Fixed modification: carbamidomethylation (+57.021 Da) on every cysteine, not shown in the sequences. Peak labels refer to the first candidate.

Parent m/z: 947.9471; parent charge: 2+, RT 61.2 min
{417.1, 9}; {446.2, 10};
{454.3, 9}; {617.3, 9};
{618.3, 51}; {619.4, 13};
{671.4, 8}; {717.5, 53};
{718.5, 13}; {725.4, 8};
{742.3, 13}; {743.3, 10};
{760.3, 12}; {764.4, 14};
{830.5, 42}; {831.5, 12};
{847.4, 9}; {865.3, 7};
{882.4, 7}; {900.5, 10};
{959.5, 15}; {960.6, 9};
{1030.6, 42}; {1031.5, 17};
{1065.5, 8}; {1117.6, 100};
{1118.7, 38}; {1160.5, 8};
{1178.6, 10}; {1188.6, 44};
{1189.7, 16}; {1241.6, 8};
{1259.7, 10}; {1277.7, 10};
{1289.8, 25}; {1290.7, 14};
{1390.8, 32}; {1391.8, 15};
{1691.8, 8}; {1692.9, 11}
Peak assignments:
y11+ 1117.6
y7+ 717.5
y6+ 618.3
y12+ 1188.6
y8+ 830.5
y10+ 1030.6
y11+ M+1 1118.7
y14+ 1390.8
y13+ 1289.8
y10+ M+1 1031.5
y12+ M+1 1189.7
y14+ M+1 1391.8
y9+ 959.5
y13+ M+1 1290.7
y7+ M+1 718.5
y6+ M+1 619.4
b8-H2O+ 760.3
y8+ M+1 831.5
y4+ 446.2
b13+ 1277.7
b12+ 1178.6
b13-H2O+ 1259.7
y9+ M+1 960.6
b9-H2O+ 847.4
b17+ 1691.8
b11+ 1065.5
b12-H2O+ 1160.5
b9+ 865.3
Matches:
- SSNSETTASAEIVGDEIGK, probability 99%
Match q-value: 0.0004; From protein: DUF1410 domain-containing protein (mhp446, Q600K9); Residues: 2257-2275; Protein's organism: Mesomycoplasma hyopneumoniae; Cleavage: one end was not made by the enzyme; Order not fixed by the main ion series: S1-E5, G14-D15, E16-I17, G18-K19

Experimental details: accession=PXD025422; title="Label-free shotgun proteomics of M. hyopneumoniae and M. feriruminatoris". Organisms in this study: Mesomycoplasma hyopneumoniae 232 and Mycoplasma feriruminatoris. Experimental condition: strain: 232; material: cells; medium: Hayflick medium without glucose with 0.5% sodium pyruvate; time: 48 h growth. Peptides were generated by digestion with trypsin. These are CID spectra acquired on LTQ Orbitrap Velos. Low-resolution MS/MS; allow 0.5 m/z on fragment masses.